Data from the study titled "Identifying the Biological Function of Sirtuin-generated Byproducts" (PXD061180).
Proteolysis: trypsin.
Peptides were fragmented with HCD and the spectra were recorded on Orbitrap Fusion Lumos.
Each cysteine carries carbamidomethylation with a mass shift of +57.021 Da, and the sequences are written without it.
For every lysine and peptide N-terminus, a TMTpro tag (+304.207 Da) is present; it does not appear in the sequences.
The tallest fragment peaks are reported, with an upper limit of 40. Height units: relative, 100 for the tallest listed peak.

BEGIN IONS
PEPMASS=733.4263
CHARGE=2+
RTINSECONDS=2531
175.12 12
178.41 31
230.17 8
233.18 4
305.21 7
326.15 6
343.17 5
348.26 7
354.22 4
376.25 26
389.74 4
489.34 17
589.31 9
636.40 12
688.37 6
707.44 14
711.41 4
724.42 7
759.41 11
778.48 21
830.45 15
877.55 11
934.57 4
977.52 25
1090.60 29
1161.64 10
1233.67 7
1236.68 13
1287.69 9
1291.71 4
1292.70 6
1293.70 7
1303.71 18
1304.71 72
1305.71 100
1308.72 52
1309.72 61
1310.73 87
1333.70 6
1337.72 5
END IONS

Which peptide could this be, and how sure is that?
1) ALFAAVGTAGQR (prob. 0.99)

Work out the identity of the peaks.
1090.60 → y11
376.25 → b1
977.52 → y10
778.48 → b5
489.34 → b2
830.45 → y9
707.44 → b4
175.12 → y1
636.40 → b3
877.55 → b6
759.41 → y8
589.31 → y6
724.42 → precursor-H2O++
305.21 → cleaved tag
348.26 → a1
688.37 → y7
343.17 → y3-NH3
934.57 → b7

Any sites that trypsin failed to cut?
No, none.

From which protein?
Alpha-aminoadipic semialdehyde dehydrogenase (ALDH7A1, P49419), residues 318 to 329.

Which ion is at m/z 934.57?
The ion b7 gives the peak at m/z 934.57; it corresponds to the first 7 residues (ALFAAVG), charge 1+.

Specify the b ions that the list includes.
b1, b2, b3, b4, b5, b6 and b7.